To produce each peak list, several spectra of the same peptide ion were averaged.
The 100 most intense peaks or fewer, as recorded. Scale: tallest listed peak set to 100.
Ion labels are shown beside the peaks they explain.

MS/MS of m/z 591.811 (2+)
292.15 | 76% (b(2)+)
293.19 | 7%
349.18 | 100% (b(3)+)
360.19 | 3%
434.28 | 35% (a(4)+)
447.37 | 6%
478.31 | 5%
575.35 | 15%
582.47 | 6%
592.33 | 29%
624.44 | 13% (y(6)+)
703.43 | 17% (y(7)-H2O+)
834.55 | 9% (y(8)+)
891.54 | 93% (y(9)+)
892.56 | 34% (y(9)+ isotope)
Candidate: YQGIPVGGYTK
Estimated confidence: 0.90
Mods: none; Elemental formula: C55H83N13O16; Calculated mass: 1181.6081 Da; Share of listed intensity explained: 84%; Bond coverage: 3 of 10; Protein's organism: Escherichia coli; Residues whose order the peaks leave open: Y1-Q2, I4-P5, V6-K11

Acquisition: Source species: Escherichia coli. Fragmented by HCD. Expect fragment mass errors of up to 0.5 m/z.